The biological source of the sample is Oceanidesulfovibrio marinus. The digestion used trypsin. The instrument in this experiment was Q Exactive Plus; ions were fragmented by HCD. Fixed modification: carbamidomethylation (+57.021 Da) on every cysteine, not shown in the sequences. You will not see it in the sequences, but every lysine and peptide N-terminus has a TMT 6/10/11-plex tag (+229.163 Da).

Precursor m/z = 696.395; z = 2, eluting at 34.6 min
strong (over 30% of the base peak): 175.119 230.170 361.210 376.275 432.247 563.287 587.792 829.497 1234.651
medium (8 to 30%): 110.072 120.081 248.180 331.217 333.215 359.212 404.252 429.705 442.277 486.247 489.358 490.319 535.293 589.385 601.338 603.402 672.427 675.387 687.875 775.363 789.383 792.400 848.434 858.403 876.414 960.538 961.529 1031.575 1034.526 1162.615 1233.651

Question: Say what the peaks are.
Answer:
* 376.275 = y1
* 489.358 = y2
* 603.402 = y3
* 829.497 = y5
* 960.538 = y6
* 1031.575 = y7
* 361.210 = b1
* 432.247 = b2
* 563.287 = b3
* 789.383 = b5
* 333.215 = a1
* 404.252 = a2
* 535.293 = a3
* 687.875 = precursor-NH3(2+)
* 230.170 = whole tag

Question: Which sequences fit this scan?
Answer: MAMPENLK
Chance of being right: 99%